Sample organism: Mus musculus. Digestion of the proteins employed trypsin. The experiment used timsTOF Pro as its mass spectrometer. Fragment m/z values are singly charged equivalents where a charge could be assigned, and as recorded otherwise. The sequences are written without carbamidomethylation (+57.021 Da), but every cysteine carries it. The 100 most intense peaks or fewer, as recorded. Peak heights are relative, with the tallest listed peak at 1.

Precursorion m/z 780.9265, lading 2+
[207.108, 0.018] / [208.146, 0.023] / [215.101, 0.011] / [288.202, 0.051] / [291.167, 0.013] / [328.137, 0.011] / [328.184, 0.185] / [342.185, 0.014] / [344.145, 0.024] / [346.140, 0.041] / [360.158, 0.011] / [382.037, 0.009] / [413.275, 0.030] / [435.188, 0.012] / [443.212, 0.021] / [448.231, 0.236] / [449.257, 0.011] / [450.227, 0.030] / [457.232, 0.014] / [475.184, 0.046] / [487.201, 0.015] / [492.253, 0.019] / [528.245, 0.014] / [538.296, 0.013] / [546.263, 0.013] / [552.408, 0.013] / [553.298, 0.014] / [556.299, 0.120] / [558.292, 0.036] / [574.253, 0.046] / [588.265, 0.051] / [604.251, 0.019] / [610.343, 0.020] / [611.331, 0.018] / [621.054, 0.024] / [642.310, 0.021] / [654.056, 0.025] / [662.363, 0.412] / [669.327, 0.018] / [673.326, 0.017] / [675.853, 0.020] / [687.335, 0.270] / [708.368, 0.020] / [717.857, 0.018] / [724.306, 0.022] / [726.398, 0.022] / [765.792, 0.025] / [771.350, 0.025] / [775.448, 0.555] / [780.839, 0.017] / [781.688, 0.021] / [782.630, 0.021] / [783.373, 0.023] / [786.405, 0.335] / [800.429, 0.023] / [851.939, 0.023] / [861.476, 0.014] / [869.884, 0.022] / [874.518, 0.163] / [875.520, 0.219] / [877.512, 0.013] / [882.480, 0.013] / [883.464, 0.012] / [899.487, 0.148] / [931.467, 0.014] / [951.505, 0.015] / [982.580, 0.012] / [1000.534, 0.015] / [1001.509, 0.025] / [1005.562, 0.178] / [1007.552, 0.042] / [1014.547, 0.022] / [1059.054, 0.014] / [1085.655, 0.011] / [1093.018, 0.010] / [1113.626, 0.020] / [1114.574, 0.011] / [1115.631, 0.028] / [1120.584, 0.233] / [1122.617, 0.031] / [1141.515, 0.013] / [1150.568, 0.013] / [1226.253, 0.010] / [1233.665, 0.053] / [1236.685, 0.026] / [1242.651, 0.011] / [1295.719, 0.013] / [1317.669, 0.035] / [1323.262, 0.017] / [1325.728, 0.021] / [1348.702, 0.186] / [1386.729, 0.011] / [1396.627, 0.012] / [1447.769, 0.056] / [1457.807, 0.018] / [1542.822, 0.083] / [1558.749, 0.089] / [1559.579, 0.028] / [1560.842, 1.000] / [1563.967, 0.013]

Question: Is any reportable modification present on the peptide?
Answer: Yes. What should be reported: hydroxyisobutyrylation on K9.

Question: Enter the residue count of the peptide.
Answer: A total of 12 residues.

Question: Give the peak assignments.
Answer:
288.20 → y2 +LR
448.23 → y3 +C
662.36 → y4 +K[hydroxyisobutyryl]
775.45 → y5 +L
874.52 → y6 +V
1005.56 → y7 +M
1120.58 → y8 +D
1233.67 → y9 +L
1348.70 → y10 +D
1447.77 → y11 +V
328.18 → b3 +LVD
556.30 → b5 +LD
687.34 → b6 +M
786.41 → b7 +V
899.49 → b8 +L
1113.63 → b9 +K[hydroxyisobutyryl]
1386.73 → b11 +CL
538.30 → b5-H2O
669.33 → b6-H2O
1560.84 → prec
215.10 → int(VD)
344.15 → int(DLD)
346.14 → int(DMV)
360.16 → int(LDM)
443.21 → int(VDLD)
475.18 → int(DLDM)

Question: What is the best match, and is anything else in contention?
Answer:
1) LVDLDMVLK[hydroxyisobutyryl]CLR: 90%

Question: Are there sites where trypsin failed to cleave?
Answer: Missed sites: 0.

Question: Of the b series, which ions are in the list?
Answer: b3, b5, b6, b7, b8, b9 and b11.